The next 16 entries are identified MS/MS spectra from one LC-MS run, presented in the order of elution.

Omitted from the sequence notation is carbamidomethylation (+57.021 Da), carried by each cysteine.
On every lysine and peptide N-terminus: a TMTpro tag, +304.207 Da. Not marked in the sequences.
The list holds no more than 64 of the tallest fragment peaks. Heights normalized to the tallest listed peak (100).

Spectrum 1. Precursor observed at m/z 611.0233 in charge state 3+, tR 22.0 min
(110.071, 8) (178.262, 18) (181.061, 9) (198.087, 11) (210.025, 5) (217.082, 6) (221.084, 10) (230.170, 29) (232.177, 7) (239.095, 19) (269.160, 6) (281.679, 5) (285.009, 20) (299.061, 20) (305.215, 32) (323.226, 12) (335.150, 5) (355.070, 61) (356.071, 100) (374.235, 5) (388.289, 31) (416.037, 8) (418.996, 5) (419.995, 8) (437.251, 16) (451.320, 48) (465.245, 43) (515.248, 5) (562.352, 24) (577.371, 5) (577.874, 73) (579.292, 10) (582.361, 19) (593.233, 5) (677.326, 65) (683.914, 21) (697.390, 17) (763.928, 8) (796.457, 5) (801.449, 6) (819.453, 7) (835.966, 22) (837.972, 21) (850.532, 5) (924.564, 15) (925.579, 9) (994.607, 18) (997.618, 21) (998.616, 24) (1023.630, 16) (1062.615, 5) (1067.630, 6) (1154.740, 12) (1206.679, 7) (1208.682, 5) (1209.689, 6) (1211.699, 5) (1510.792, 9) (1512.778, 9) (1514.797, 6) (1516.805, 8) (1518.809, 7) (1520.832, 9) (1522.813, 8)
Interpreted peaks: 451.320 (y1), 1154.740 (y5), 577.874 (y5²⁺), 683.914 (y7²⁺), 465.245 (b1), 677.326 (b3), 437.251 (a1), 305.215 (cleaved tag)
Likeliest peptide: CPDPSSKK
ID confidence: 0.90
Precursor neutral mass: 1830.048 Da

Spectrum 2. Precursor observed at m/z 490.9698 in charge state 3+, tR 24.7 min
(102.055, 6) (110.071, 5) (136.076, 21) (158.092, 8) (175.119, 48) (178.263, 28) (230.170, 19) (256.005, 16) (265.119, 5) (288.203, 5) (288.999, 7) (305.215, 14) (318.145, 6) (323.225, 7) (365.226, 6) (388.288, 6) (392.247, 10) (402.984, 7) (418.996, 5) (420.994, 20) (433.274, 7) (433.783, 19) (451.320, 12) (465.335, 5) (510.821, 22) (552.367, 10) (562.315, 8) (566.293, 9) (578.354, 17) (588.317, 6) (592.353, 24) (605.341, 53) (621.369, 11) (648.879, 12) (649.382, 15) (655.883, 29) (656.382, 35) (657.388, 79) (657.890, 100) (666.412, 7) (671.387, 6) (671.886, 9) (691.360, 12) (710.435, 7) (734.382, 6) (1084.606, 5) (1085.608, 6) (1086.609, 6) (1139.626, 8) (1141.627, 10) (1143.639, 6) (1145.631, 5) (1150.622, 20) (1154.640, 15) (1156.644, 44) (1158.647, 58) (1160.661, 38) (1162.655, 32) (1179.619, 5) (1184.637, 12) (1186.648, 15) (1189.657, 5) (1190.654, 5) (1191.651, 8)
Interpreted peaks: 175.119 (y1), 288.203 (y2), 605.341 (y5), 734.382 (y6), 433.783 (b2²⁺), 510.821 (b4²⁺), 592.353 (b5²⁺), 158.092 (y1-NH3), 588.317 (y5-NH3), 102.055 (Imm-E), 136.076 (Imm-Y), 305.215 (cleaved tag)
Likeliest peptide: KEPGYIR
ID confidence: 0.98
Precursor neutral mass: 1469.888 Da

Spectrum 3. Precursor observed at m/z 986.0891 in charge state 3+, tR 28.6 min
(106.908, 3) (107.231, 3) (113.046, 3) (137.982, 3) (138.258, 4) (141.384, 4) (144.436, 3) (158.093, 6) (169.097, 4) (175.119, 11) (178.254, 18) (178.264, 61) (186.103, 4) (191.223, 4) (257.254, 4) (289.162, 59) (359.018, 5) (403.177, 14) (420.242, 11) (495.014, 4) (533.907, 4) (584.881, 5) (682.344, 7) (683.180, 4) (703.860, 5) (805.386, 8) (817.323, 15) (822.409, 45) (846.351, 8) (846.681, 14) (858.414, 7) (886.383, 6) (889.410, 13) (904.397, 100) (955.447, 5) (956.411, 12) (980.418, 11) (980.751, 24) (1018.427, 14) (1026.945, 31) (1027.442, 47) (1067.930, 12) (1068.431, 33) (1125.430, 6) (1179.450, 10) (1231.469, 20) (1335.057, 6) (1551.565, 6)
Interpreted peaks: 175.119 (y1), 289.162 (y3), 904.397 (y9), 1179.450 (y11), 1551.565 (y14), 1067.930 (y19²⁺), 846.351 (y22³⁺), 420.242 (b1), 822.409 (b4), 889.410 (b12²⁺), 1026.945 (b14²⁺), 158.093 (y1-NH3), 886.383 (y9-H2O), 805.386 (b4-NH3), 1018.427 (b14-NH3²⁺), 980.418 (prec-NH3³⁺), 169.097 (internal PA), 403.177 (internal MRD), 846.681 (y22³⁺ isotope), 980.751 (prec-NH3³⁺ isotope), 1027.442 (b14²⁺ isotope)
Likeliest peptide: DMRDPAVCRPCDCDPMGSQDGGR
ID confidence: 0.90
Precursor neutral mass: 2955.245 Da

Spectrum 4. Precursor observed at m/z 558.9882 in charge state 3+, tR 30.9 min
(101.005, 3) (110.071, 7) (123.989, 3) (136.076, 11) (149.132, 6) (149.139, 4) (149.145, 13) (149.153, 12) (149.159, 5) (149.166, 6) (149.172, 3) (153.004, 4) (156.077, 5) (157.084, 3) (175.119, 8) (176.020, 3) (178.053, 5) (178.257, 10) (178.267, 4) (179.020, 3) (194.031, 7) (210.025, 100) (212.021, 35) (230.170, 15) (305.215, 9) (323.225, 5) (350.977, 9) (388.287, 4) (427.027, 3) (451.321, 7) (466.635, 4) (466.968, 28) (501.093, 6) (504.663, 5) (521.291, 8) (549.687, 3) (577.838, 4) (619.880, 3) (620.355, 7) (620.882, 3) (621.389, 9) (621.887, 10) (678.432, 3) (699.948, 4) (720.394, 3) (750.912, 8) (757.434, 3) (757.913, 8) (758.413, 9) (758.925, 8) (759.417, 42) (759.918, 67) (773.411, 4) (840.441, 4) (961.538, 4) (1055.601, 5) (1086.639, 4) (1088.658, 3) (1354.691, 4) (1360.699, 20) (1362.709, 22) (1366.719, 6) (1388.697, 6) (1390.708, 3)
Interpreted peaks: 175.119 (y1), 1055.601 (y6), 577.838 (y7²⁺), 521.291 (b2), 620.355 (b3), 840.441 (b5), 136.076 (Imm-Y), 305.215 (cleaved tag)
Likeliest peptide: SEVYGPMKR
ID confidence: 0.90
Precursor neutral mass: 1673.943 Da

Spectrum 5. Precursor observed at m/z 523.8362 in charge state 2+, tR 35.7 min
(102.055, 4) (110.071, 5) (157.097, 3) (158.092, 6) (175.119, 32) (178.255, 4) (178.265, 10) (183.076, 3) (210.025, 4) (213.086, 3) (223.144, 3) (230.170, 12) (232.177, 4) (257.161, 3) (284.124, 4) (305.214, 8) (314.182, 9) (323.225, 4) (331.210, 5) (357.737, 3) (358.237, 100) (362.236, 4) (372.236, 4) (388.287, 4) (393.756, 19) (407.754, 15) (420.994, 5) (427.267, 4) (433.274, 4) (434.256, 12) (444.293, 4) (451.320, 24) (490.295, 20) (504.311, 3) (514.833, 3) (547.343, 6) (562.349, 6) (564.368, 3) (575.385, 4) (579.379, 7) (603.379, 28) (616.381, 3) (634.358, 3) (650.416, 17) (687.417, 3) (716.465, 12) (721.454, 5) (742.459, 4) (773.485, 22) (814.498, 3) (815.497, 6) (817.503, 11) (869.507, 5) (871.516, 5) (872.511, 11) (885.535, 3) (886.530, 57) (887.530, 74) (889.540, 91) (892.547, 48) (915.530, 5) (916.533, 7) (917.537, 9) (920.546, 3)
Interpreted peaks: 175.119 (y1), 331.210 (y3), 444.293 (y4), 362.236 (b1), 490.295 (b2), 603.379 (b3), 716.465 (b4), 773.485 (b5), 158.092 (y1-NH3), 257.161 (y2-NH3), 314.182 (y3-NH3), 427.267 (y4-NH3), 575.385 (a3), 514.833 (prec-H2O²⁺), 305.214 (cleaved tag)
Likeliest peptide: GQLIGVR
ID confidence: 0.99
Precursor neutral mass: 1045.658 Da

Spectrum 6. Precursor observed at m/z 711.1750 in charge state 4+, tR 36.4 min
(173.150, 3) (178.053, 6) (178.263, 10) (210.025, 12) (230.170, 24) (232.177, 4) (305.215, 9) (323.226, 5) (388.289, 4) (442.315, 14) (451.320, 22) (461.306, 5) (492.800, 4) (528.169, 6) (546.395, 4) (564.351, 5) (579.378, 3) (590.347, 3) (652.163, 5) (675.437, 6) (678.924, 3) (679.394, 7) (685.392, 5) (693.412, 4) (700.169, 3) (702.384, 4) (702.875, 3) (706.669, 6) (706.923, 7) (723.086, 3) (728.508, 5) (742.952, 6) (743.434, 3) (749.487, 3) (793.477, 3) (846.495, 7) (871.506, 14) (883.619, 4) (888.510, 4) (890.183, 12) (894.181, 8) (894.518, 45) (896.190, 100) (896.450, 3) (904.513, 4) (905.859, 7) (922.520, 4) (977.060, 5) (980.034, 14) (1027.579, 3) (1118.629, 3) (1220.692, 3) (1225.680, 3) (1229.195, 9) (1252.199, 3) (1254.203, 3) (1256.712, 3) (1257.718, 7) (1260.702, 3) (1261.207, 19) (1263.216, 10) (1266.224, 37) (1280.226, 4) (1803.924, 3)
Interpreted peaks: 451.320 (y1), 883.619 (y2), 442.315 (y2²⁺), 564.351 (y4²⁺), 679.394 (y6²⁺), 678.924 (b6²⁺), 742.952 (b7²⁺), 793.477 (b8²⁺), 922.520 (b10²⁺), 980.034 (b11²⁺), 706.669 (prec-H2O⁴⁺), 706.923 (prec-NH3⁴⁺), 305.215 (cleaved tag)
Likeliest peptide: IKELTYQTEEDKK
ID confidence: 0.99
Precursor neutral mass: 2840.671 Da

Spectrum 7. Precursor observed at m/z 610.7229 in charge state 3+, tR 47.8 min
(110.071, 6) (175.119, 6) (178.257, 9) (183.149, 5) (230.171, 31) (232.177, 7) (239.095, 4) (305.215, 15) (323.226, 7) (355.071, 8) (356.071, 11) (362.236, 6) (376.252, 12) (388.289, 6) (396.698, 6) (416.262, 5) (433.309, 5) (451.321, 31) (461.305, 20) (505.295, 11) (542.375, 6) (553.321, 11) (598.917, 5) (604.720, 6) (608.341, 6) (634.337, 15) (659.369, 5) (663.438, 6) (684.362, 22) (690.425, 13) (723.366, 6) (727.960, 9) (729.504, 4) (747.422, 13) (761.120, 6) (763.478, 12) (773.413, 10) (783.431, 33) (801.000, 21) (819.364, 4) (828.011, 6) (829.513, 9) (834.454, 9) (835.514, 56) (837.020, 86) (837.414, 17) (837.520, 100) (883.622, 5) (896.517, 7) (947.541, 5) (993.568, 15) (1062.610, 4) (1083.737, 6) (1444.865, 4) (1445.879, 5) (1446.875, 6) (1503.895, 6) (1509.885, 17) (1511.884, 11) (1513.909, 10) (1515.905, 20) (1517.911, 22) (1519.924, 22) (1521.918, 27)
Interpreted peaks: 451.321 (y1), 883.622 (y2), 1083.737 (y4), 542.375 (y4²⁺), 598.917 (y5²⁺), 663.438 (y6²⁺), 727.960 (y7²⁺), 376.252 (b1), 505.295 (b2), 634.337 (b3), 747.422 (b4), 834.454 (b5), 947.541 (b6), 690.425 (b7²⁺), 433.309 (y1-H2O), 604.720 (prec-H2O³⁺), 305.215 (cleaved tag)
Likeliest peptide: AEELSLKK
ID confidence: 0.99
Precursor neutral mass: 1829.147 Da

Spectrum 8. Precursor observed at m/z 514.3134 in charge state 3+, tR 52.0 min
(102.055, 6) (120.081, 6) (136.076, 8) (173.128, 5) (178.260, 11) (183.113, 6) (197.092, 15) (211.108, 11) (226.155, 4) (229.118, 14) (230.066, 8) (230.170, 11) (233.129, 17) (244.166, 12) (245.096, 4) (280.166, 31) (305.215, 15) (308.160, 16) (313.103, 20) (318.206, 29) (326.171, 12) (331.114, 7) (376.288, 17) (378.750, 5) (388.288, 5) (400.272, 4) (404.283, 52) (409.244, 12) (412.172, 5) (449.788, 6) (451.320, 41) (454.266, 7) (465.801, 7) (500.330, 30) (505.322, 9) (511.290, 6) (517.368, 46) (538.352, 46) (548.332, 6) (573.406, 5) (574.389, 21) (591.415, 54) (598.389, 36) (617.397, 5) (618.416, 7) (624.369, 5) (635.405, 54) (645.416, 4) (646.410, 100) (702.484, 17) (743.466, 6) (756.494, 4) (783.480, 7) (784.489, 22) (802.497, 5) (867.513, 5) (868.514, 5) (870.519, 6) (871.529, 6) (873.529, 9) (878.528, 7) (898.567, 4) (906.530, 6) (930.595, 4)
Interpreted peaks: 451.320 (y1), 538.352 (y2), 635.405 (y3), 318.206 (y3²⁺), 404.283 (b1), 517.368 (b2), 646.410 (b3), 743.466 (b4), 906.530 (b5), 617.397 (y3-H2O), 376.288 (a1), 618.416 (a3), 878.528 (a5), 102.055 (Imm-E), 136.076 (Imm-Y), 305.215 (cleaved tag)
Likeliest peptide: VLEPYPSK
ID confidence: 0.99
Precursor neutral mass: 1539.918 Da

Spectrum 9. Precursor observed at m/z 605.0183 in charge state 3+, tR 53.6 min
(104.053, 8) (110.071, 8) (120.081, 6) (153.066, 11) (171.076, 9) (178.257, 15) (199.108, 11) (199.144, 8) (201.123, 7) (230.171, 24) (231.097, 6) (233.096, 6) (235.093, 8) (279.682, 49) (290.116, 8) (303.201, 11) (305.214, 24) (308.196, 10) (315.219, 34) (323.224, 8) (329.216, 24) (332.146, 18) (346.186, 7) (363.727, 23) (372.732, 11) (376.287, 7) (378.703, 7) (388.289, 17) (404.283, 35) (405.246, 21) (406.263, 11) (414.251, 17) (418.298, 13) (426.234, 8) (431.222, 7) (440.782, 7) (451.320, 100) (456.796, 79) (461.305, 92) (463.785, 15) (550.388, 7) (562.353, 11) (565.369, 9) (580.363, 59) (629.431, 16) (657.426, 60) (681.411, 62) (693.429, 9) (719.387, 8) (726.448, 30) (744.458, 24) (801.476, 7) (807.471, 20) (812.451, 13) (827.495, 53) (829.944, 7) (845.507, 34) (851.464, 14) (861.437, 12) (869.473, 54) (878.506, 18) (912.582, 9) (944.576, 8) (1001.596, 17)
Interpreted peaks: 451.320 (y1), 580.363 (y2), 681.411 (y3), 812.451 (y4), 869.473 (y5), 404.283 (b1), 461.305 (b2), 657.426 (b4), 744.458 (b5), 845.507 (b6), 944.576 (b7), 1001.596 (b8), 562.353 (y2-H2O), 851.464 (y5-H2O), 426.234 (y5-H2O²⁺), 726.448 (b5-H2O), 827.495 (b6-H2O), 376.287 (a1), 629.431 (a4), 201.123 (internal TV), 231.097 (internal TE), 233.096 (internal MT), 290.116 (internal GMT), 104.053 (Imm-M), 305.214 (cleaved tag)
Likeliest peptide: VGPVSTVGMTEK
ID confidence: 0.99
Precursor neutral mass: 1812.033 Da

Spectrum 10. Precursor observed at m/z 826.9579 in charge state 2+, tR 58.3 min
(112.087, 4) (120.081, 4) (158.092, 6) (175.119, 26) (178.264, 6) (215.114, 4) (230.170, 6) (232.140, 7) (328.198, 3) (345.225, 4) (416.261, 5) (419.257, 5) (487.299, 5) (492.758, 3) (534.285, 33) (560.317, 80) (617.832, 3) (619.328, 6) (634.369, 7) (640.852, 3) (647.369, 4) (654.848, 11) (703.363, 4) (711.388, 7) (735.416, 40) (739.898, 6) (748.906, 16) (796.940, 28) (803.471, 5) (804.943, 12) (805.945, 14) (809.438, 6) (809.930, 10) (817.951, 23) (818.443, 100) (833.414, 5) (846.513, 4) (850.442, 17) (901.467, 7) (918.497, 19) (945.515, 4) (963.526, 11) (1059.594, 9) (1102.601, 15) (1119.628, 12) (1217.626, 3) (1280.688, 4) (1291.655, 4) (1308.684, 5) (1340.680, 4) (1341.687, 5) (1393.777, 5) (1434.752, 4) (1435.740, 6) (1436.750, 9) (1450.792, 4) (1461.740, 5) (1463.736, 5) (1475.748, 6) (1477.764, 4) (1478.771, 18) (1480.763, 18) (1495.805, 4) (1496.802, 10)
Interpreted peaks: 175.119 (y1), 232.140 (y2), 345.225 (y3), 416.261 (y4), 487.299 (y5), 634.369 (y6), 735.416 (y7), 850.442 (y8), 1119.628 (y10), 560.317 (y10²⁺), 617.832 (y11²⁺), 419.257 (b1), 534.285 (b2), 647.369 (b3), 803.471 (b4), 918.497 (b5), 619.328 (b8²⁺), 1308.684 (b9), 654.848 (b9²⁺), 711.388 (b10²⁺), 739.898 (b11²⁺), 158.092 (y1-NH3), 215.114 (y2-NH3), 328.198 (y3-NH3), 833.414 (y8-NH3), 1102.601 (y10-NH3), 1217.626 (y11-NH3), 901.467 (b5-NH3), 1291.655 (b9-NH3), 1280.688 (a9), 817.951 (prec-H2O²⁺), 818.443 (prec-NH3²⁺), 112.087 (Imm-R-NH3), 120.081 (Imm-F)
Likeliest peptide: NDLRDTFAALGR
ID confidence: 0.99
Precursor neutral mass: 1651.901 Da

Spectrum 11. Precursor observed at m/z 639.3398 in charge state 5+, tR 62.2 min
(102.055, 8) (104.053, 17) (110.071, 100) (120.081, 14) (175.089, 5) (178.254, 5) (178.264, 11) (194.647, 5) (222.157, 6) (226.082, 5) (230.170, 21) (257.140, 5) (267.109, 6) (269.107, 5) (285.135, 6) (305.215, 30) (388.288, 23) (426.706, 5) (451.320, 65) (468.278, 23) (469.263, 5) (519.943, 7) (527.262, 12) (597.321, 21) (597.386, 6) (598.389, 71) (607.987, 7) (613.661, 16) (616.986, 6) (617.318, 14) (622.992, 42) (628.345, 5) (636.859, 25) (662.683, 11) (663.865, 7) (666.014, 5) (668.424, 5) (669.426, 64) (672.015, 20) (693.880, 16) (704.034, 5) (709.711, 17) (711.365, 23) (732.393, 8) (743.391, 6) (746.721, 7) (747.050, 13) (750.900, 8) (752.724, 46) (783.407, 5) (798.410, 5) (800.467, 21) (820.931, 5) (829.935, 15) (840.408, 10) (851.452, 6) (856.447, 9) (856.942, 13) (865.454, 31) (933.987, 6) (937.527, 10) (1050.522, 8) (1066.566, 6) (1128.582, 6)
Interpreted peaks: 451.320 (y1), 598.389 (y2), 669.426 (y3), 800.467 (y4), 937.527 (y5), 469.263 (y5²⁺), 1066.566 (y6), 663.865 (y8²⁺), 732.393 (y9²⁺), 468.278 (b1), 597.321 (b2), 711.365 (b3), 840.408 (b4), 636.859 (b5²⁺), 693.880 (b6²⁺), 750.900 (b7²⁺), 829.935 (b9²⁺), 865.454 (b10²⁺), 933.987 (b11²⁺), 622.992 (b11³⁺), 672.015 (b12³⁺), 709.711 (b13³⁺), 1128.582 (b14²⁺), 752.724 (b14³⁺), 798.410 (b15³⁺), 628.345 (b5-NH3²⁺), 820.931 (b9-H2O²⁺), 856.447 (b10-H2O²⁺), 856.942 (b10-NH3²⁺), 257.140 (internal HF-CO), 267.109 (internal EH), 269.107 (internal HM), 285.135 (internal HF), 527.262 (internal HFLE), 102.055 (Imm-E), 104.053 (Imm-M), 110.071 (Imm-H), 120.081 (Imm-F), 305.215 (cleaved tag)
Likeliest peptide: YENEKNNGTAHFLEHMAFK
ID confidence: 0.99
Precursor neutral mass: 3191.663 Da

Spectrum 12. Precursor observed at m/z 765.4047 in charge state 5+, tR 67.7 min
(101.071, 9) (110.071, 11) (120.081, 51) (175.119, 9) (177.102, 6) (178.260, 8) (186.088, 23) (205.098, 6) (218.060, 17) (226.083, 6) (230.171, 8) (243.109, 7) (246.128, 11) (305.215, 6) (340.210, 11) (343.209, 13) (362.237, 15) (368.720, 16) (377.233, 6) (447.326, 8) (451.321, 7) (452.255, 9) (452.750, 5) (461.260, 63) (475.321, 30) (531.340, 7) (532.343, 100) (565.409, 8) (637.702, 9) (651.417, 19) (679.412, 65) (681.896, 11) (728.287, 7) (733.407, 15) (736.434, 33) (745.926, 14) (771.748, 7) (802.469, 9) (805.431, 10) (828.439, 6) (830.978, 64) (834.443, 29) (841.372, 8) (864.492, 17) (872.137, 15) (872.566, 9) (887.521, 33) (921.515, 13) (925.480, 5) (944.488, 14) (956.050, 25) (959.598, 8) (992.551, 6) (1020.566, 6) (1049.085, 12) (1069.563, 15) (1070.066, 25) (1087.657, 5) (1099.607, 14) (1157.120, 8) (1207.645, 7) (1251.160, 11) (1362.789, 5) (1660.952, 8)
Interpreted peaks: 175.119 (y1), 343.209 (y3), 872.566 (y5), 959.598 (y6), 1087.657 (y7), 1362.789 (y9), 681.896 (y9²⁺), 745.926 (y10²⁺), 802.469 (y11²⁺), 1660.952 (y12), 830.978 (y12²⁺), 887.521 (y13²⁺), 956.050 (y14²⁺), 637.702 (y14³⁺), 1020.566 (y15²⁺), 1049.085 (y16²⁺), 1099.607 (y17²⁺), 733.407 (y17³⁺), 1157.120 (y18²⁺), 771.748 (y18³⁺), 1207.645 (y19²⁺), 805.431 (y19³⁺), 1251.160 (y20²⁺), 834.443 (y20³⁺), 872.137 (y21³⁺), 925.480 (y22³⁺), 944.488 (y23³⁺), 362.237 (b1), 475.321 (b2), 532.343 (b3), 679.412 (b4), 736.434 (b5), 864.492 (b6), 921.515 (b7), 992.551 (b8), 447.326 (a2), 651.417 (a4), 177.102 (internal GF-CO), 186.088 (internal GQ), 205.098 (internal GF), 218.060 (internal GC), 243.109 (internal GQG), 101.071 (Imm-Q), 110.071 (Imm-H), 120.081 (Imm-F), 305.215 (cleaved tag)
Likeliest peptide: GIGFGQGAGCLSTDTGEHLGLQFQQSPKPAR
ID confidence: 0.99
Precursor neutral mass: 3821.987 Da

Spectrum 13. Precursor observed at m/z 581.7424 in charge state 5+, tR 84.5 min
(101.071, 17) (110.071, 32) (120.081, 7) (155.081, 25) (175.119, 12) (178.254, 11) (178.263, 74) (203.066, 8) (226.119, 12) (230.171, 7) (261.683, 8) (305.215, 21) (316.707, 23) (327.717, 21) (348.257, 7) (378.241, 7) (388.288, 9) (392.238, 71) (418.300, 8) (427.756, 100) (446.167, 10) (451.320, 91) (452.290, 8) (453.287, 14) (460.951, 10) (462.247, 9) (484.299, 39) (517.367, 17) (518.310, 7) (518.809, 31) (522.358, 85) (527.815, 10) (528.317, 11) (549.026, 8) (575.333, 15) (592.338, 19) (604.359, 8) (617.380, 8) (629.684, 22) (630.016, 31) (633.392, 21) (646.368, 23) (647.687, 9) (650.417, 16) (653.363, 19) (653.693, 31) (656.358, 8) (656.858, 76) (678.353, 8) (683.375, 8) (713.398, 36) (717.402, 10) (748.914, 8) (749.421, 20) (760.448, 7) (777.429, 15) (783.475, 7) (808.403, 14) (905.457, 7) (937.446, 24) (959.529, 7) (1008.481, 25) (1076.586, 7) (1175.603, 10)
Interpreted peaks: 451.320 (y1), 522.358 (y2), 261.683 (y2²⁺), 650.417 (y3), 418.300 (b1), 517.367 (b2), 327.717 (b3²⁺), 783.475 (b4), 392.238 (b4²⁺), 427.756 (b5²⁺), 484.299 (b6²⁺), 527.815 (b7²⁺), 592.338 (b8²⁺), 656.858 (b9²⁺), 713.398 (b10²⁺), 748.914 (b11²⁺), 777.429 (b12²⁺), 629.684 (b15³⁺), 653.363 (b16³⁺), 633.392 (y3-NH3), 518.809 (b7-H2O²⁺), 155.081 (internal GP), 226.119 (internal AGP), 518.310 (internal PVHAL), 101.071 (Imm-Q), 110.071 (Imm-H), 305.215 (cleaved tag), 528.317 (b7²⁺ isotope), 630.016 (b15³⁺ isotope), 653.693 (b16³⁺ isotope)
Likeliest peptide: LVHEALSEELAGPVHALAIQAK
ID confidence: 0.99
Precursor neutral mass: 2903.676 Da

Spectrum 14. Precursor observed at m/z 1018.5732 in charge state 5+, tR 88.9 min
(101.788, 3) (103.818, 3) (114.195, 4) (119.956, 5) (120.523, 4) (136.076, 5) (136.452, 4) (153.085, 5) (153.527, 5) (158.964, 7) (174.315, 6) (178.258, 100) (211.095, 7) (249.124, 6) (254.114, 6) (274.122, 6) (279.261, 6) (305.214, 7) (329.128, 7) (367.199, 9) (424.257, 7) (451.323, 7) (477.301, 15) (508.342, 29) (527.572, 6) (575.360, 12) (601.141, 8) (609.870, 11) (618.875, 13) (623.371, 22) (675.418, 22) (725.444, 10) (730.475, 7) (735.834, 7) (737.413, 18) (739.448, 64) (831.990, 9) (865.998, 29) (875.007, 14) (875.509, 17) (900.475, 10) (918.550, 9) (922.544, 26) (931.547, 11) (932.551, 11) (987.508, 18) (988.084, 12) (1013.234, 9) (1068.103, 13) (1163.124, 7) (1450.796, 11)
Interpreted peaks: 451.323 (y1), 508.342 (y2), 623.371 (y3), 737.413 (y4), 900.475 (y5), 987.508 (y6), 477.301 (b3²⁺), 575.360 (b5²⁺), 618.875 (b6²⁺), 675.418 (b7²⁺), 739.448 (b8²⁺), 875.007 (b11²⁺), 931.547 (b12²⁺), 988.084 (b13²⁺), 1068.103 (b14²⁺), 609.870 (b6-H2O²⁺), 865.998 (b11-H2O²⁺), 922.544 (b12-H2O²⁺), 274.122 (internal LC), 329.128 (internal CPA), 424.257 (internal PVLN), 136.076 (Imm-Y), 305.214 (cleaved tag), 875.509 (b11²⁺ isotope)
Likeliest peptide: SEKPVSIQPSSILCPAPVLNKDGETLEVSISYNDGK
ID confidence: 0.90
Precursor neutral mass: 5087.830 Da

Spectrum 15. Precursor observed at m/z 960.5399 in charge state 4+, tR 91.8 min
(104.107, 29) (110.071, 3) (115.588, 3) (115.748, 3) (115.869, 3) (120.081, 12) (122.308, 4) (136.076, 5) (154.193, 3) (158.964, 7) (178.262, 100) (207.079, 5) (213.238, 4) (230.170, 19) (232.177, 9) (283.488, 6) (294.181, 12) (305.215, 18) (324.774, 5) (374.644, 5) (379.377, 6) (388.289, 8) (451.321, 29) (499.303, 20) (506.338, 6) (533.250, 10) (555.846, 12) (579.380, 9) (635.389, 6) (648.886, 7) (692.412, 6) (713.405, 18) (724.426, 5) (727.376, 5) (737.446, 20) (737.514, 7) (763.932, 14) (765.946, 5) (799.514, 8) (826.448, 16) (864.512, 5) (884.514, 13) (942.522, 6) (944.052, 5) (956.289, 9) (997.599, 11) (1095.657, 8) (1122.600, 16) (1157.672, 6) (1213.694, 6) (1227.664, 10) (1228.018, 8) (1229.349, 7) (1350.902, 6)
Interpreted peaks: 451.321 (y1), 579.380 (y2), 737.446 (y4), 884.514 (y5), 737.514 (b1), 997.599 (b3), 499.303 (b3²⁺), 555.846 (b4²⁺), 648.886 (b5²⁺), 713.405 (b6²⁺), 763.932 (b7²⁺), 956.289 (prec-NH3⁴⁺), 120.081 (Imm-F), 305.215 (cleaved tag)
Likeliest peptide: KMEIWETPEVEKVNSELFGTQK
ID confidence: 0.98
Precursor neutral mass: 3838.130 Da

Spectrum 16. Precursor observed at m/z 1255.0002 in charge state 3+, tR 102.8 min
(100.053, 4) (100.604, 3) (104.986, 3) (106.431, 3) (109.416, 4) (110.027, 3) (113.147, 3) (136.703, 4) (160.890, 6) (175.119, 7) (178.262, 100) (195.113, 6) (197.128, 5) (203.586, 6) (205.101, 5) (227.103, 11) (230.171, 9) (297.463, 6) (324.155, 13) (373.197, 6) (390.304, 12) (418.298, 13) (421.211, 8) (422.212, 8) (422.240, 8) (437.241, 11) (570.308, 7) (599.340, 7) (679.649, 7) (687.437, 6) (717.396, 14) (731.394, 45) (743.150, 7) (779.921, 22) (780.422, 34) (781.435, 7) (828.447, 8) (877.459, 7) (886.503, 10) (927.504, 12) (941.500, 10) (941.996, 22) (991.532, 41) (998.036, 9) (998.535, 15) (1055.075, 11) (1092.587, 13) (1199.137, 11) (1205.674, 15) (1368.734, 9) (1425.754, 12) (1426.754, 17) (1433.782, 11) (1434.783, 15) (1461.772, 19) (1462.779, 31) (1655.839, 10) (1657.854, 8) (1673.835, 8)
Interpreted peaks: 175.119 (y1), 570.308 (y4), 991.532 (y8), 1092.587 (y9), 1205.674 (y10), 1368.734 (y11), 1425.754 (y12), 1655.839 (y14), 418.298 (b1), 1461.772 (b10), 731.394 (b10²⁺), 779.921 (b11²⁺), 828.447 (b12²⁺), 941.500 (b14²⁺), 998.036 (b15²⁺), 877.459 (y7-NH3), 886.503 (b5-NH3), 1426.754 (b23-NH3²⁺), 390.304 (a1), 1433.782 (a10), 324.155 (internal EPP), 421.211 (internal EPPP), 422.240 (internal PNPI), 437.241 (internal PPEL), 780.422 (b11²⁺ isotope), 998.535 (b15²⁺ isotope), 1434.783 (a10 isotope), 1462.779 (b10 isotope)
Likeliest peptide: INSQRPFNAEPPPELLTEGYITPNPIFFTR
ID confidence: 0.90
Precursor neutral mass: 3761.979 Da

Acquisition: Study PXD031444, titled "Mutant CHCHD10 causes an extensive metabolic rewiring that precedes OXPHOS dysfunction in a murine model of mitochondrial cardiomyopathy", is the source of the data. Species: Mus musculus. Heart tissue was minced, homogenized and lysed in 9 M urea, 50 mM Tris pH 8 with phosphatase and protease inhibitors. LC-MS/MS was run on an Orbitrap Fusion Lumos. Sample details: material: heart. Digestion: trypsin. Instrument: Orbitrap Fusion Lumos; fragmentation: HCD.